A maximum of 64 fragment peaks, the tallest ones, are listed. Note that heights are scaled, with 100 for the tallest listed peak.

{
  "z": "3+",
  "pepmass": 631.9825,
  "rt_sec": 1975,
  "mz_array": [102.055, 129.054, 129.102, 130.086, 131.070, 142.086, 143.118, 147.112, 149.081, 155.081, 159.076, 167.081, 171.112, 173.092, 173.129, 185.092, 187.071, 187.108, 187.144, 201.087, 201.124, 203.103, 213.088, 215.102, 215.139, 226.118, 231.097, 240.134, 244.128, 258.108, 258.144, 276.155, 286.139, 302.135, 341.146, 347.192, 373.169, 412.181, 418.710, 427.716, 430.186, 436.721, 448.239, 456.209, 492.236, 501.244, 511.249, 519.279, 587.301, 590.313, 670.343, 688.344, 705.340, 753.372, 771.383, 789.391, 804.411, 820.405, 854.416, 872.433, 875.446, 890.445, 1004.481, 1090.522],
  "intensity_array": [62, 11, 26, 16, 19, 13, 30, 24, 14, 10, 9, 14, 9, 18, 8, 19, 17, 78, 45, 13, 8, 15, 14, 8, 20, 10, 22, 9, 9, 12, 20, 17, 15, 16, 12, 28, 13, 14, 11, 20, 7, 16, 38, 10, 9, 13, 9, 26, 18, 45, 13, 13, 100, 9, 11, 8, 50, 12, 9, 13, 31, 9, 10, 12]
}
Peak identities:
- y1 +K, 147.112
- y2 +E, 276.155
- y3 +A, 347.192
- y4 +T, 448.239
- y5 +A, 519.279
- y6 +A, 590.313
- y7 +D, 705.340
- y8 +V, 804.411
- y9 +A, 875.446
- y10 +E, 1004.481
- b2 +TL, 215.139
- b3++ +K(+58.01), 201.124
- b5 +GE, 587.301
- b6 +T, 688.344
- b7 +T, 789.391
- b8 +T, 890.445
- b10 +EA, 1090.522
- y1-H2O, 129.102
- y1-NH3, 130.086
- y2-H2O, 258.144
- b6-H2O, 670.343
- b7-H2O, 771.383
- b8-H2O, 872.433
- b8-H2O++, 436.721
- b9-H2O++, 501.244
- a2, 187.144
- int(AV-CO), 143.118
- int(AT-H2O), 155.081
- int(GE-CO), 159.076
- int(AV), 171.112
- int(AT), 173.092
- int(TT-H2O), 185.092
- int(GE), 187.071
- int(VD-CO), 187.108
- int(EA), 201.087
- int(TT), 203.103
- int(ET-H2O), 213.088
- int(VD), 215.102
- int(ET), 231.097
- int(K(+58.01)G), 244.128
- int(DAA), 258.108
- int(AVD), 286.139
- int(TEA), 302.135
- int(K(+58.01)GE), 373.169
- imm. E, 102.055
Peptide matches:
* TLK(+58.01)GETTTEAVDAATAEK, probability 70%
Neutral mass: 1892.926 Da

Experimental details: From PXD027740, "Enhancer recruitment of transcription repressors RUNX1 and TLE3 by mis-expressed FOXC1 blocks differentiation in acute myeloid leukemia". The sample was sourced from Homo sapiens. The peptides come from proteins digested with trypsin. The mass spectrometer used was Q Exactive, with HCD as the fragmentation method.